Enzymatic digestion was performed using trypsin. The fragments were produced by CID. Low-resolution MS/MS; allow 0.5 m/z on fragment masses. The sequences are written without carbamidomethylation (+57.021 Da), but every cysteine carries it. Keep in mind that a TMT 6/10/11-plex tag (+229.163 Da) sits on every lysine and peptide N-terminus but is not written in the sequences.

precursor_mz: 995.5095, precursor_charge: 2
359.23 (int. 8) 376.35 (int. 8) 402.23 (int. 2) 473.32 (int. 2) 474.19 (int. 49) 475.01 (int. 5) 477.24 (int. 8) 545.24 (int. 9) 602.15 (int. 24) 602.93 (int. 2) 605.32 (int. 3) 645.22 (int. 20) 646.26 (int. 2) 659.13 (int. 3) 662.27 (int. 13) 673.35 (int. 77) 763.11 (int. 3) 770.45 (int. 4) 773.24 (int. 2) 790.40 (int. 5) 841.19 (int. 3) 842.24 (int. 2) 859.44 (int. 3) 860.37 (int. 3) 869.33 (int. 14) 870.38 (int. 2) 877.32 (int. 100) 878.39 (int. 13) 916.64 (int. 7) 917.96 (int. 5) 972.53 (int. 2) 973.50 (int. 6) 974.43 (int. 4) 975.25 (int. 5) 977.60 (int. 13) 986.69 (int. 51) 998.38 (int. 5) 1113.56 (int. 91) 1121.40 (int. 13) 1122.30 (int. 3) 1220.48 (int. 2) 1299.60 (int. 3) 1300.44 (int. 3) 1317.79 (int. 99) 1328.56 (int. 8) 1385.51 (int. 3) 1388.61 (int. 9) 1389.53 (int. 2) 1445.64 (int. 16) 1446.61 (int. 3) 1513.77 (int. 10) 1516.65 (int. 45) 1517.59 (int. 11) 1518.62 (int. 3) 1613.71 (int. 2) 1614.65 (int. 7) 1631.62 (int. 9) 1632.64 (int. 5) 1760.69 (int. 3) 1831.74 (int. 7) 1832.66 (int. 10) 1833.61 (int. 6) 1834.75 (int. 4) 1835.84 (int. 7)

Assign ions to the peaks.
y1 +K	376.35
y2 +T	477.24
y3 +Q	605.32
y4 +G	662.27
y5 +Q	790.40
y6 +S	877.32
y8 +ED	1121.40
y9 +V	1220.48
y10 +P	1317.79
y11 +A	1388.61
y12 +G	1445.64
y13 +A	1516.65
y14 +D	1631.62
b1 +E	359.23
b2 +D	474.19
b3 +A	545.24
b4 +G	602.15
b5 +A	673.35
b6 +P	770.45
b7 +V	869.33
b8 +E	998.38
b9 +D	1113.56
b11 +SQ	1328.56
b12 +G	1385.51
b13 +Q	1513.77
y5-NH3	773.24
y6-H2O	859.44
y10-H2O	1299.60
y14-H2O	1613.71
a5 or y4-NH3	645.22
precursor-H2O^2+	986.69
b2 13C	475.01
b7 13C	870.38
y6 13C	878.39
y8 13C	1122.30
y10-H2O 13C	1300.44
y11 13C	1389.53
y12 13C	1446.61
y13 13C	1517.59
y14 13C	1632.64

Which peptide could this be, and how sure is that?
EDAGAPVEDSQGQTK
Match confidence: almost certain, 99%

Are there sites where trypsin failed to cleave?
Count: 0.